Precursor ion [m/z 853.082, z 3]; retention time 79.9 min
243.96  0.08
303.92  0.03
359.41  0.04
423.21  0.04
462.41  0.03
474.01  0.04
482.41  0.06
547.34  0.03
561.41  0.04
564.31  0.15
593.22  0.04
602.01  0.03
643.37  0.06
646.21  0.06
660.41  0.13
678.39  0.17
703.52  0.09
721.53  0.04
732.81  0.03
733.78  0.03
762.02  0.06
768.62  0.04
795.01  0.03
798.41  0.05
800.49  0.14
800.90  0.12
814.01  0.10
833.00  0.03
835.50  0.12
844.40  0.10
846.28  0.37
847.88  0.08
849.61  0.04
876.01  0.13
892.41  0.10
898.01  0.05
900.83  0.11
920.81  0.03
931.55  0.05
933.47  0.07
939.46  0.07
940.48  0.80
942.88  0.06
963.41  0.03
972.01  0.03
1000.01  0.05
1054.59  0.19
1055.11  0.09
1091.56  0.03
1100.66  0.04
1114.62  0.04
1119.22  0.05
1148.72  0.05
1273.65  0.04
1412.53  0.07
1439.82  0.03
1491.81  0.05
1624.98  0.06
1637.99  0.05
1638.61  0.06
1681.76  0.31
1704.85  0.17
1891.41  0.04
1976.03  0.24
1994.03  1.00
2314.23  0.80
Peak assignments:
359.41	y3
474.01	y8 2+
561.41	y15 3+
564.31	b5
643.37	y11 2+
660.41	b6-H2O
678.39	b6
703.52	y19 3+
732.81	b14-H2O 2+
800.49	y7-H2O or y21 3+
892.41	y16 2+
931.55	y17-H2O 2+
933.47	b9
940.48	y17 2+
963.41	b18 2+
1148.72	b21-H2O 2+
1624.98	y14
1681.76	y15
1976.03	y18-H2O
1994.03	y18
2314.23	b21
Call: ASYEINPTGPNQPIEKGEC(+57.02)IDPK
Est. probability: 0.90
Not ruled out: nothing close
Modified residues: carbamidomethylation on C19; Elemental formula: C110H173N29O39S; Theoretical neutral mass: 2556.2166 Da; Bonds covered: 11 of 22; Protein: CO-methylating acetyl-CoA synthase (cdhC, A0A975BGZ4); Residues: 546-568; Species: Desulfonema magnum; Observed mass: 2556.224 Da; Order not fixed by the main ion series: A1-E4, P10-Q12, P13-E15, K16-E18, C19-I20, P22-K23

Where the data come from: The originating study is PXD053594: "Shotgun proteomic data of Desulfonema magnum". In terms of species, the sample is from Desulfonema magnum str. Montpellier. Experimental condition: material: cells; medium: fumarate; extract: whole-cell lysate, in-solution tryptic digest (shotgun). The digesting enzyme was trypsin. The measurements were made on Bruker Daltonics amaZon series. Fragment masses are of low resolution, good to about 0.5 m/z.